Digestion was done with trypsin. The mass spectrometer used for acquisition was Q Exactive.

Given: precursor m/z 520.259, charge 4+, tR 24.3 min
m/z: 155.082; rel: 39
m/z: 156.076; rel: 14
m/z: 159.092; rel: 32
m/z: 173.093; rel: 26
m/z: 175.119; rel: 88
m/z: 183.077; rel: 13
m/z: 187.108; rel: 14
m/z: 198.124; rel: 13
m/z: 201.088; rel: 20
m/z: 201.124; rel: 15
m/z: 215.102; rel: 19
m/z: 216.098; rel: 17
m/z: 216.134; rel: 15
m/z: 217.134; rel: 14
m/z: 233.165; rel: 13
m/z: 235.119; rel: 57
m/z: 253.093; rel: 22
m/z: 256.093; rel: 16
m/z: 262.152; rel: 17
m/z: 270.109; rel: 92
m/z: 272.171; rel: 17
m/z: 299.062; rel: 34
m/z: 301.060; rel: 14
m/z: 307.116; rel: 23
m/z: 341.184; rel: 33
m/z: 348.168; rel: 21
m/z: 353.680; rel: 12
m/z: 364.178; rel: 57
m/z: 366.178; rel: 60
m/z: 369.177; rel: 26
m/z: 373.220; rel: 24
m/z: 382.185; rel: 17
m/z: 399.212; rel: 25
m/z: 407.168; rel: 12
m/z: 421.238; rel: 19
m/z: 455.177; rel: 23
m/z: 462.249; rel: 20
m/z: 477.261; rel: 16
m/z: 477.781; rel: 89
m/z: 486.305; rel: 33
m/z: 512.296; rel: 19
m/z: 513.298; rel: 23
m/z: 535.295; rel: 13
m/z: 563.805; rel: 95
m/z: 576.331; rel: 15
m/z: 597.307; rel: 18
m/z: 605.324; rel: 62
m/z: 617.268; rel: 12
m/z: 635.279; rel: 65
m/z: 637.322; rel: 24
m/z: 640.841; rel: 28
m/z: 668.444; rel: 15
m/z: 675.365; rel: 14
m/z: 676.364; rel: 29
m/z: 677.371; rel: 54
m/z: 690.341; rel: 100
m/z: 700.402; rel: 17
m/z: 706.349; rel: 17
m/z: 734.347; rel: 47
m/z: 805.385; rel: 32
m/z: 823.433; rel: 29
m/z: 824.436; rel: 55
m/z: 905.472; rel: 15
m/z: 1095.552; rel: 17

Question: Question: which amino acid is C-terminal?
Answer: Arginine (R).

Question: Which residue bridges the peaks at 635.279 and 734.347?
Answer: Measured gap 99.068 versus residue mass 99.068: a match to valine (V).

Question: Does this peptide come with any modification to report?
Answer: Yes - oxidation on M9.

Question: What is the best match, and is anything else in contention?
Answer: LDHPGDVAM[Oxidation]GDLFTVYRR (confidence 99%)

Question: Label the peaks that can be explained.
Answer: 175.119 (y1), 201.124 (a2), 270.109 (internal-PGD), 348.168 (b3-H2O), 366.178 (b3), 369.177 (internal-PGDV), 407.168 (internal-DHPG), 421.238 (y6(2+)), 477.261 (y3-NH3), 477.781 (y7(2+)), 535.295 (y8(2+)), 563.805 (y9(2+)), 576.331 (y4-NH3), 605.324 (y10-CH4SO(2+)), 617.268 (b6-H2O), 635.279 (b6), 637.322 (y10(2+)), 677.371 (y5-NH3), 706.349 (a7), 734.347 (b7), 805.385 (b8), 824.436 (y6-NH3)

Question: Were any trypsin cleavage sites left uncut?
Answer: Missed after R17; count 1.